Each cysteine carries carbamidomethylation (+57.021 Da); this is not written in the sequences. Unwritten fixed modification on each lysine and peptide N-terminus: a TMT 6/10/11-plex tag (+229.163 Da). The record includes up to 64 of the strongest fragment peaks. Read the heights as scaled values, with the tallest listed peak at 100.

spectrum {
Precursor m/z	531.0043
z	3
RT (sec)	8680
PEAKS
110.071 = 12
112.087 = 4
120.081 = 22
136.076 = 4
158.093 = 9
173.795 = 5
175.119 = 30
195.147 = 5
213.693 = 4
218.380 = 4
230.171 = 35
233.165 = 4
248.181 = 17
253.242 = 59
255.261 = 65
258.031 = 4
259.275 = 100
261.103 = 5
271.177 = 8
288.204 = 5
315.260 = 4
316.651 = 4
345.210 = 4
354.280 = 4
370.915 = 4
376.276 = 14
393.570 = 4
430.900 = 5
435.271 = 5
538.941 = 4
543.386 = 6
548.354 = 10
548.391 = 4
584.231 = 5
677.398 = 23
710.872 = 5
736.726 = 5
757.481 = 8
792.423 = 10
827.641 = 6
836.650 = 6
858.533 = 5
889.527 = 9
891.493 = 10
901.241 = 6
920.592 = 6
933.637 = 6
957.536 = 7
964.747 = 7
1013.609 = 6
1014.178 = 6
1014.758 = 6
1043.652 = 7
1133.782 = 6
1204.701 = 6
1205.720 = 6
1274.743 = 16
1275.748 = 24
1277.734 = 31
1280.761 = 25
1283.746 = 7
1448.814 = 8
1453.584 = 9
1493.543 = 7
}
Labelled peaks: 230.171 tag ion | 175.119 y1 | 677.398 y5 | 120.081 imm(F) | 792.423 y6 | 891.493 y7 | 548.354 y4 | 158.093 y1-NH3 | 271.177 y2-NH3 | 1043.652 b5 | 435.271 y3 | 288.204 y2 | 315.260 a1 | 112.087 imm(R-NH3)
Best match: LKVDELFLR
ID confidence: 99%
Modifications: only the fixed ones | Elemental formula: C69[13C]8H129N15[15N]2O18 | Precursor error: +0.0 ppm | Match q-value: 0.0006 | From protein: Serine/threonine-protein phosphatase 2A regulatory subunit B (MGAL_10B014927, A0A8B6F058) | Position in protein: 32-40 | Measured neutral mass: 1589.991 Da

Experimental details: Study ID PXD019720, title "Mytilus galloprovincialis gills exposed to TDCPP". The material is from Mytilus galloprovincialis. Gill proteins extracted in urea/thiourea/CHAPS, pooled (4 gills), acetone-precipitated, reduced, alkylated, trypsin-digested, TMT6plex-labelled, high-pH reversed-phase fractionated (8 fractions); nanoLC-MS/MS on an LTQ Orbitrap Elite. Recorded for this sample: run type: fraction series; material: gills; mixed conditions: control, solvent control (acetone) and TDCPP 10 µg/L at 7 and 28 days; extract: high pH reversed-phase peptide fraction; fraction: fraction 7. Digested with trypsin. Acquisition instrument: LTQ Orbitrap Elite.